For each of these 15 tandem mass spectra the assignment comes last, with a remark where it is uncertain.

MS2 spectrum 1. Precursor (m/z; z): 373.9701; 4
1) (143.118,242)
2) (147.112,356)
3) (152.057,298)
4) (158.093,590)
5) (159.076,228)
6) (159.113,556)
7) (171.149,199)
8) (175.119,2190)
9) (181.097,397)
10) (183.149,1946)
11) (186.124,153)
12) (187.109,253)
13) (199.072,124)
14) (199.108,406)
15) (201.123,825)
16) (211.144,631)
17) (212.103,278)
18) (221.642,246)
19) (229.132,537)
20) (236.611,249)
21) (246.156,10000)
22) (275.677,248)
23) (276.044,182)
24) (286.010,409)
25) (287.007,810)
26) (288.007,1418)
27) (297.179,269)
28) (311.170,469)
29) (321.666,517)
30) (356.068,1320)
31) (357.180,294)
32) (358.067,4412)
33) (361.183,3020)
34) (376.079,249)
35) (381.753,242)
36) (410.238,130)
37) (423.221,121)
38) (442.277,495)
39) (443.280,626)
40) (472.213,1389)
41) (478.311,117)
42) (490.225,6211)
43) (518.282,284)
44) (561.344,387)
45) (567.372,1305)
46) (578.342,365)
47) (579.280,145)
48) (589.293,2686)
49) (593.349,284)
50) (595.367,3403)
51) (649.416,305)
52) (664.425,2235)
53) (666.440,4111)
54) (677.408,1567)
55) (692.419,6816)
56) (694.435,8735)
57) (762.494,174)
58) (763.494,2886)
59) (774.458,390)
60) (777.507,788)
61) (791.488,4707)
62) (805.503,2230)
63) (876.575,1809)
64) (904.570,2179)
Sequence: KRPNVVPIVEDAR - confident, 99%
PTMs: none
Matched intensity: 68%
Fragment ions: 158.093 -> y1-NH3, 175.119 -> y1, 181.097 -> y3++, 183.149 -> PI-CO internal, 211.144 -> PI internal, 212.103 -> PN internal, 229.132 -> y2-NH3, 236.611 -> y4-H2O++, 246.156 -> y2, 311.170 -> PNV internal, 361.183 -> y3, 410.238 -> PNVV internal, 472.213 -> y4-H2O, 490.225 -> y4, 567.372 -> a5, 578.342 -> b5-NH3, 589.293 -> y5, 595.367 -> b5, 666.440 -> a6, 677.408 -> b6-NH3, 694.435 -> b6, 763.494 -> a7, 774.458 -> b7-NH3, 791.488 -> b7, 876.575 -> a8, 904.570 -> b8

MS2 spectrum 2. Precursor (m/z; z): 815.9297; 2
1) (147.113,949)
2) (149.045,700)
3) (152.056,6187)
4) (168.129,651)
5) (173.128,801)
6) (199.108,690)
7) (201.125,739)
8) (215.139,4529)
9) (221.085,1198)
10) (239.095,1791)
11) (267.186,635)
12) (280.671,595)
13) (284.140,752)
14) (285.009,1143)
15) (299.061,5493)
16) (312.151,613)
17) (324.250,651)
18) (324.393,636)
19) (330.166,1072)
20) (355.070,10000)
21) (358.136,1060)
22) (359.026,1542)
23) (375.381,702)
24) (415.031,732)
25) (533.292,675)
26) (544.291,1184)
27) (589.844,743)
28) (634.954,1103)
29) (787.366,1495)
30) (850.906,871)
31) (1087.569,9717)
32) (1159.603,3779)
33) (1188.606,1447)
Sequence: EISLTPDQITDLTGK - probable, 90%
PTMs: none
Matched intensity: 31%
Fragment ions: 147.113 -> y1, 215.139 -> a2, 312.151 -> b3-H2O, 330.166 -> b3, 533.292 -> y5, 544.291 -> b5, 1087.569 -> y10, 1188.606 -> y11

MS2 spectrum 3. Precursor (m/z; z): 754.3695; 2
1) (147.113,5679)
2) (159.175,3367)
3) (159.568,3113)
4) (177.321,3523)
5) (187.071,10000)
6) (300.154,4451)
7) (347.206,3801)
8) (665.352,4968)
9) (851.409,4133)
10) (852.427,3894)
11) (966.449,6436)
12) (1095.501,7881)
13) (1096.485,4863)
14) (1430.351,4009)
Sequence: EGLIEDWELFEK - confident, 99%
PTMs: none
Matched intensity: 56%
Fragment ions: 147.113 -> y1, 187.071 -> b2, 300.154 -> b3, 665.352 -> y5, 966.449 -> y7, 1095.501 -> y8

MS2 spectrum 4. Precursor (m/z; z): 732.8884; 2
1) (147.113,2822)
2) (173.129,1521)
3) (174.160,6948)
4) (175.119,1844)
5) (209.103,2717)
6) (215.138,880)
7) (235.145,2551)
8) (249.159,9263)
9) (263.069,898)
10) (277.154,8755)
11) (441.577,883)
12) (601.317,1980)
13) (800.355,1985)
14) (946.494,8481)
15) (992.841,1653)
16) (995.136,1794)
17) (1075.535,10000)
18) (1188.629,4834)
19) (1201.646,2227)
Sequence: LYLESTNLENIR - probable, 90%
PTMs: none
Matched intensity: 60%
Fragment ions: 175.119 -> y1, 249.159 -> a2, 277.154 -> b2, 946.494 -> y8, 1075.535 -> y9, 1188.629 -> y10

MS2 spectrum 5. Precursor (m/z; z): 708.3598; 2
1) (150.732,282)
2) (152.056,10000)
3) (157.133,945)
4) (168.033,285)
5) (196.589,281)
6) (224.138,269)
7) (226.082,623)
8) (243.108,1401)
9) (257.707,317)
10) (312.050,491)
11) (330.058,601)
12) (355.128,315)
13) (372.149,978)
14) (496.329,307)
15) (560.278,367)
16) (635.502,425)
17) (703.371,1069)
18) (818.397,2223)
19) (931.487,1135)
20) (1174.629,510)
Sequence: NQELIDGTLEQR - probable, 90%
PTMs: none
Matched intensity: 33%
Fragment ions: 226.082 -> b2-NH3, 243.108 -> b2, 372.149 -> b3, 703.371 -> y6, 818.397 -> y7, 931.487 -> y8

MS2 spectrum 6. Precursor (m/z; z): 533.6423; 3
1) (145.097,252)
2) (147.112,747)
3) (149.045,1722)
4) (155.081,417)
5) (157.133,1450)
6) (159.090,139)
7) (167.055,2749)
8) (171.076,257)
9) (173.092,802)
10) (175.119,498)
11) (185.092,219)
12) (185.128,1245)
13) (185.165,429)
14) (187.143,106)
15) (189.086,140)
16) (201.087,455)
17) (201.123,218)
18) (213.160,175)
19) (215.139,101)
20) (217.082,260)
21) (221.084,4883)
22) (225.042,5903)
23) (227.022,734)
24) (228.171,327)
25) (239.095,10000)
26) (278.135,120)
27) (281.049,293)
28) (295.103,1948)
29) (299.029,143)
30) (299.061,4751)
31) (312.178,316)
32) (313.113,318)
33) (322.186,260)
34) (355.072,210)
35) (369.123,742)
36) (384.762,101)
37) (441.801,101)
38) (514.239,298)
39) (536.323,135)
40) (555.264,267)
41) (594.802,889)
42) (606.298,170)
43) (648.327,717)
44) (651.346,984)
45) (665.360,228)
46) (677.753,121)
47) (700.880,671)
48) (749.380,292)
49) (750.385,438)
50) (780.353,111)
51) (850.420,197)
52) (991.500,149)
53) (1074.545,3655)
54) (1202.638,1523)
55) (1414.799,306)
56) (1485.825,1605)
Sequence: LALVKPDITTDREK - confident, 99%
PTMs: none
Matched intensity: 22%
Fragment ions: 147.112 -> y1, 157.133 -> a2, 185.128 -> b2, 648.327 -> y5, 651.346 -> y11++, 749.380 -> y6, 1074.545 -> y9, 1202.638 -> y10, 1414.799 -> y12, 1485.825 -> y13

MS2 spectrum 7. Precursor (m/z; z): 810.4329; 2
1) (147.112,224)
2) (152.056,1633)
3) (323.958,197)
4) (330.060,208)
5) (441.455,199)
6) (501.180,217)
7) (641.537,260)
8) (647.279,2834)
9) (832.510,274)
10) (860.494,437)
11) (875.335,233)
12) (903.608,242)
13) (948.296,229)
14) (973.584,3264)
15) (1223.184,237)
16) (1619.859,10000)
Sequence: RYLSGAIVLPC[+57.0215]NEK - possible, 60%
Fragment ions: 147.112 -> y1, 501.180 -> PC[+57.0215]NE internal, 647.279 -> y5, 860.494 -> b8, 973.584 -> b9, 1619.859 -> precursor

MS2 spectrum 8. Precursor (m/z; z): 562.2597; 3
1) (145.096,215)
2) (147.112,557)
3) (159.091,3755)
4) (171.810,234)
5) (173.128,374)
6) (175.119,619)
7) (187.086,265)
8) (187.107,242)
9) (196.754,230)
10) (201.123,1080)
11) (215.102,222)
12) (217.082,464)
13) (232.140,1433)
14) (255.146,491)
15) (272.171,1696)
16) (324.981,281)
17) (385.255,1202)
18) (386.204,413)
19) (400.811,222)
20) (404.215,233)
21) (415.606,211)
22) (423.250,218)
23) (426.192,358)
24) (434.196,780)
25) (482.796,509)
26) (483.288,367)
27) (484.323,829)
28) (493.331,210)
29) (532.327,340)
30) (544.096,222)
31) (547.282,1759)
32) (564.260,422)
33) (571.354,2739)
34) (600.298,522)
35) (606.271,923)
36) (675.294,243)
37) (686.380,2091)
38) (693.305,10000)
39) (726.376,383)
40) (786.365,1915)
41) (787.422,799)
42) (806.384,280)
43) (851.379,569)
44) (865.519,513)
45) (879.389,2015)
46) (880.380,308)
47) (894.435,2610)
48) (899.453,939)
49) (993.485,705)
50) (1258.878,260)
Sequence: ERFMEWLSSDEQK - confident, 99%
PTMs: none
Matched intensity: 39%
Fragment ions: 147.112 -> y1, 159.091 -> W immonium, 386.204 -> y3-H2O, 404.215 -> y3, 564.260 -> b4, 606.271 -> y5, 675.294 -> b5-H2O, 693.305 -> b5, 806.384 -> y7, 879.389 -> b6

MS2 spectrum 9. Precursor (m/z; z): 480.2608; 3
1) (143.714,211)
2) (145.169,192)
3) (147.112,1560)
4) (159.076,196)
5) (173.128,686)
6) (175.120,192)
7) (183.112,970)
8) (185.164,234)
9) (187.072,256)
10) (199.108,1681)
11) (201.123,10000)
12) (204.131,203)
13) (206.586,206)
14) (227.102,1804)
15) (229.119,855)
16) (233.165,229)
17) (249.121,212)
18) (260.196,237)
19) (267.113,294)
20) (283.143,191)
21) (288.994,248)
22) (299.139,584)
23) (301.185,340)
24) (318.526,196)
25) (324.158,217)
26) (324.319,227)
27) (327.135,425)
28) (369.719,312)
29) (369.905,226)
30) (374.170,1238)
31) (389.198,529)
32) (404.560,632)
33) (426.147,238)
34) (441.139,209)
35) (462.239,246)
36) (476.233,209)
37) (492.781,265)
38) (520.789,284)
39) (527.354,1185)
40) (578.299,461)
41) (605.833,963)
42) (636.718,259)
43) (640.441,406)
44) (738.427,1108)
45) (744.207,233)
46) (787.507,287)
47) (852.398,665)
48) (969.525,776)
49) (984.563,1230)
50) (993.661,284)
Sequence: DLPEFVHQNVLK - confident, 99%
PTMs: none
Matched intensity: 62%
Fragment ions: 147.112 -> y1, 199.108 -> PE-CO internal, 201.123 -> a2, 227.102 -> PE internal, 229.119 -> b2, 260.196 -> y2, 301.185 -> y5++, 369.719 -> y6++, 374.170 -> PEF internal, 492.781 -> y8++, 605.833 -> y10++, 738.427 -> y6, 984.563 -> y8

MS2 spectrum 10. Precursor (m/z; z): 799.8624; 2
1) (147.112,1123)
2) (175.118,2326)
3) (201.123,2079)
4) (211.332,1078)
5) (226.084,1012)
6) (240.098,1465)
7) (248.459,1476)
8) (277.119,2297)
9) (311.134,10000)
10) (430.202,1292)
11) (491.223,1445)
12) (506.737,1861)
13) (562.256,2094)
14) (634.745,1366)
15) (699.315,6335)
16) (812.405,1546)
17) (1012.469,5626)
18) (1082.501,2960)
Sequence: [-17.0265]-QQAFEAELHANSDR - confident, 99%
PTMs: cyclisation to pyroglutamate on the N-terminus
Matched intensity: 74%
Fragment ions: 175.118 -> y1, 240.098 -> b2, 277.119 -> FE internal, 311.134 -> b3, 491.223 -> y4, 506.737 -> y9++, 562.256 -> y5, 699.315 -> y6, 812.405 -> y7, 1012.469 -> y9

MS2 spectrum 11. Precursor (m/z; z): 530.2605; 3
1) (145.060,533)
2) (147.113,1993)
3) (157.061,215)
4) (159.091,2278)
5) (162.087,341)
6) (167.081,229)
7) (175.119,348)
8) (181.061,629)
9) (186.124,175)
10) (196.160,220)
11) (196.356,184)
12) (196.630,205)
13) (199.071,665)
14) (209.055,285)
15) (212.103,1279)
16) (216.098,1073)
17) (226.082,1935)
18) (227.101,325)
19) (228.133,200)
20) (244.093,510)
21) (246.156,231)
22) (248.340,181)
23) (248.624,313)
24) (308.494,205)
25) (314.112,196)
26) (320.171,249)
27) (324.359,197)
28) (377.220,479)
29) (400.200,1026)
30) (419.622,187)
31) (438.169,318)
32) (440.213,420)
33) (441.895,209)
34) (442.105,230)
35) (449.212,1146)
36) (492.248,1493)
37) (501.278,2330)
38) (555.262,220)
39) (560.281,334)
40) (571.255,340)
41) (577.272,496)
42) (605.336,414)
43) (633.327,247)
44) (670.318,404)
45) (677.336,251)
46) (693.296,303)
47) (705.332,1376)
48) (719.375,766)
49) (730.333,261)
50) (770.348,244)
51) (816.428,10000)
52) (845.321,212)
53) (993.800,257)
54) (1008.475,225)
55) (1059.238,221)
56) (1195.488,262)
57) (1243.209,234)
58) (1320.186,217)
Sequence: GSAKDIFAEVNYM[+15.9949]K - likely, 80%; RYEQQLNTFM[+15.9949]NK via the M+1 peak - unlikely, 5%
Another sequence also explains some of the peaks.
Fragment ions (top candidate): 145.060 -> b2, 147.113 -> y1, 216.098 -> b3, 571.255 -> y4, 670.318 -> y5, 719.375 -> b7

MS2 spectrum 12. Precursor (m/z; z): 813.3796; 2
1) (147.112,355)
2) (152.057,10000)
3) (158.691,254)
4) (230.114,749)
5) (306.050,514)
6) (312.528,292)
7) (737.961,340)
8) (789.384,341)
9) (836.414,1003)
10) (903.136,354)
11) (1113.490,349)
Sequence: TQEQM[+15.9949]GVTISDC[+57.0215]IK - possible, 60%
Fragment ions: 147.112 -> y1, 230.114 -> b2, 836.414 -> y7

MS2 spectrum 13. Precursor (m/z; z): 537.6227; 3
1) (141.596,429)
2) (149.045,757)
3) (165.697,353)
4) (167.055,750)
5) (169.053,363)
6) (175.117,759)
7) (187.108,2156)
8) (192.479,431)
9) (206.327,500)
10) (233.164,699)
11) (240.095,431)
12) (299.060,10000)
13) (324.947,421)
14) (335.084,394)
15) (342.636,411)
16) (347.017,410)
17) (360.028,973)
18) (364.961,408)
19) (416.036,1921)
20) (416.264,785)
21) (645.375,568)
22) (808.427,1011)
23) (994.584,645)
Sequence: DVFLQSLYTQLQR - probable, 90%
PTMs: none
Matched intensity: 21%
Fragment ions: 175.117 -> y1, 187.108 -> a2, 416.264 -> y3, 645.375 -> y5, 808.427 -> y6

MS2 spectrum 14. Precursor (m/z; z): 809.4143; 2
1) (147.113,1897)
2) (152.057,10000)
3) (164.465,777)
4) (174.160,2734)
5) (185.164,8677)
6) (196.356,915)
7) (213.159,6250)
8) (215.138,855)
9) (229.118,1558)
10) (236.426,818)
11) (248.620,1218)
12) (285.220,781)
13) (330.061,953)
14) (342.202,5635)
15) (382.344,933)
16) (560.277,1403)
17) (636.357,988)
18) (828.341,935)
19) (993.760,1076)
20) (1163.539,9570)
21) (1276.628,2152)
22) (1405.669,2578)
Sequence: IVEISDSEIETSAPK - probable, 90%
PTMs: none
Matched intensity: 61%
Fragment ions: 147.113 -> y1, 185.164 -> a2, 213.159 -> b2, 229.118 -> VE internal, 342.202 -> b3, 1163.539 -> y11, 1276.628 -> y12, 1405.669 -> y13

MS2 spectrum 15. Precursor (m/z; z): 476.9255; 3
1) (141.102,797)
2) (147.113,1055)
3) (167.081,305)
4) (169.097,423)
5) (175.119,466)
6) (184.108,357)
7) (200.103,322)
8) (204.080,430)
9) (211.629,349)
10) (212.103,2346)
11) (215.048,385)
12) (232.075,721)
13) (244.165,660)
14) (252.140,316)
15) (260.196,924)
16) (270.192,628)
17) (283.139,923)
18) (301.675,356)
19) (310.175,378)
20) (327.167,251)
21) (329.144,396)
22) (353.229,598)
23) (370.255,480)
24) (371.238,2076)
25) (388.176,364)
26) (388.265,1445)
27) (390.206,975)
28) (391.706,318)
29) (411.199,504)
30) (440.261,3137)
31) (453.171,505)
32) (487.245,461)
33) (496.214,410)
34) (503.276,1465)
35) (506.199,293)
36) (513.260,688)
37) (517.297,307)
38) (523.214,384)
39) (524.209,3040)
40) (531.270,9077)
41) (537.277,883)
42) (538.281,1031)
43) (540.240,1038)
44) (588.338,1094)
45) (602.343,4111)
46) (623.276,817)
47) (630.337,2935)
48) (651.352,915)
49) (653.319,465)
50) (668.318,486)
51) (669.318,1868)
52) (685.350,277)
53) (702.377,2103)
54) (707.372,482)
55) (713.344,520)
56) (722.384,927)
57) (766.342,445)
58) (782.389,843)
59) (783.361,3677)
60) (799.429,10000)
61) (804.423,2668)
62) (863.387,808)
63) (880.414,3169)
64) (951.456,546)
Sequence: RITC[+57.0215]VPNAQELK - confident, 99%
PTMs: carbamidomethylation on C4
Matched intensity: 54%
Fragment ions: 147.113 -> y1, 184.108 -> PN-CO internal, 200.103 -> AQ internal, 212.103 -> PN internal, 260.196 -> y2, 270.192 -> b2, 283.139 -> PNA internal, 329.144 -> AQE internal, 353.229 -> b3-H2O, 371.238 -> b3, 391.706 -> y7-NH3++, 411.199 -> PNAQ internal, 503.276 -> a4, 513.260 -> b4-H2O, 517.297 -> y4, 531.270 -> b4, 540.240 -> PNAQE internal, 588.338 -> y5, 602.343 -> a5, 630.337 -> b5, 653.319 -> PNAQEL internal, 685.350 -> y6-NH3, 702.377 -> y6, 799.429 -> y7

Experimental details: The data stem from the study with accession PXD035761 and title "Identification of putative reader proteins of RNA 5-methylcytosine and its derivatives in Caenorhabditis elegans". Sample species: Caenorhabditis elegans. Digestion protease: trypsin. The instrument used was Q Exactive. Fragment peaks have been charge-reduced to 1+ wherever their charge could be determined.